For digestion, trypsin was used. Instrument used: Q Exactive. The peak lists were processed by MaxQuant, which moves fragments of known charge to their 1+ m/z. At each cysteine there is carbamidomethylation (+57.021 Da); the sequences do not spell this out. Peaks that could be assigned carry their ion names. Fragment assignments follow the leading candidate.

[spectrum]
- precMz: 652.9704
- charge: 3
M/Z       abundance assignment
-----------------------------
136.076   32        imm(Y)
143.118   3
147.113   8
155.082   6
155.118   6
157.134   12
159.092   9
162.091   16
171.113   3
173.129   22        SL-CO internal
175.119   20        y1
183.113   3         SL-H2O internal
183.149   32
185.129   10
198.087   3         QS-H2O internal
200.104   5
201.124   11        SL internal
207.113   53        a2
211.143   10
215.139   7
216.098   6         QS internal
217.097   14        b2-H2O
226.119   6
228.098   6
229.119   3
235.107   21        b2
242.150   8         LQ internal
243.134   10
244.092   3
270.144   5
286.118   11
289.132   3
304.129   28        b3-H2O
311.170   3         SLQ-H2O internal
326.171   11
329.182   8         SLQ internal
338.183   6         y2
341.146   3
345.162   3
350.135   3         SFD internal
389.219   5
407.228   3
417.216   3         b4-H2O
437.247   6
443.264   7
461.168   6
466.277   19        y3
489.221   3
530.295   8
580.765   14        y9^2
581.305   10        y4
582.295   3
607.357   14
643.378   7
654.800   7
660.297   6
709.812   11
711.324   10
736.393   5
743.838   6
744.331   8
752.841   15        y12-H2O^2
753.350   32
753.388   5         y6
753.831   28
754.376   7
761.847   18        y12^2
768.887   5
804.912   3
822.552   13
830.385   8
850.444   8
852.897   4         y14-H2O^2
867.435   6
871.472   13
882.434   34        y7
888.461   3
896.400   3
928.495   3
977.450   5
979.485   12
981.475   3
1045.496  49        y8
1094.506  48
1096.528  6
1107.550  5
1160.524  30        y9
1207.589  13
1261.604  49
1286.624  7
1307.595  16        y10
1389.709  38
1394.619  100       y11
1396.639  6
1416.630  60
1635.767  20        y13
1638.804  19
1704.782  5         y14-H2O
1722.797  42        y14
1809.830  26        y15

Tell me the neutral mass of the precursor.
1955.889 Da = 3 × (m/z − 1.00728).

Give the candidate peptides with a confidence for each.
{"FSSLQSFDYETADKYR": "confident, 99%"}